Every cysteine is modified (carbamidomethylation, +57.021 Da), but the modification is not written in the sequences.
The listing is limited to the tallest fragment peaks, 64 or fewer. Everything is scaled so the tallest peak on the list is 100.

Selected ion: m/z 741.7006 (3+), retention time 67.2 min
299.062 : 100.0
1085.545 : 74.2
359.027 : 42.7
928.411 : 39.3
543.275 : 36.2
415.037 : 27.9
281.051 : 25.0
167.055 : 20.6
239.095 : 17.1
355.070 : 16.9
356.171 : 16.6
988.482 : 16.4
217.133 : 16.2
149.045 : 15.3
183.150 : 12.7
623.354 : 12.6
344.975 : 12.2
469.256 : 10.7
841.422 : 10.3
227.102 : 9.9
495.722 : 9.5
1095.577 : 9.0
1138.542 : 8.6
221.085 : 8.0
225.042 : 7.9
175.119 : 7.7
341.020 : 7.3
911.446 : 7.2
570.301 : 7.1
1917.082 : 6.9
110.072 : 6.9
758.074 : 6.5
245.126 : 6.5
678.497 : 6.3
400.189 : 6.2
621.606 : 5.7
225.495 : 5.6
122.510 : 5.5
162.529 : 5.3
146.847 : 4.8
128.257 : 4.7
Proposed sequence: AFHITNDEPIPFW(+31.99)TFLSR
P(correct): 90%
PTMs: dioxidation on W13
Elemental formula: C105H147N25O29
Calculated monoisotopic mass: 2222.0797 Da
Share of listed intensity explained: 38%
Backbone bonds with an ion: 10 of 17
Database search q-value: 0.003
Protein: Sterol-4-alpha-carboxylate 3-dehydrogenase, decarboxylating (Nsdhl, Q9R1J0)
Protein positions: 253-270
Residues the ladder does not order: A1-H3, N6-D7, P9-I10, T14-S17
Identified fragments: 175.119 [y1]; 623.354 [y5]; 841.422 [y6]; 988.482 [y7]; 1085.545 [y8]; 543.275 [y8++]; 356.171 [b3]; 469.256 [b4]; 570.301 [b5]; 400.189 [b7++]; 928.411 [b8]; 1138.542 [b10]; 245.126 [y2-NH3]; 110.072 [immonium H]

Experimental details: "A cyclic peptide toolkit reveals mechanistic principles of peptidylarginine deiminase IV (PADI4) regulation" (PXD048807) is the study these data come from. Sample from Mus musculus. Conditions of this sample: strain: E14 mouse embryonic stem cells; material: cell lysate; genotype: stable expression of human PADI4; extract: cyclic peptide pull-down. Peptides were generated by digestion with trypsin. Fragmentation was carried out by HCD, with Q Exactive as the instrument.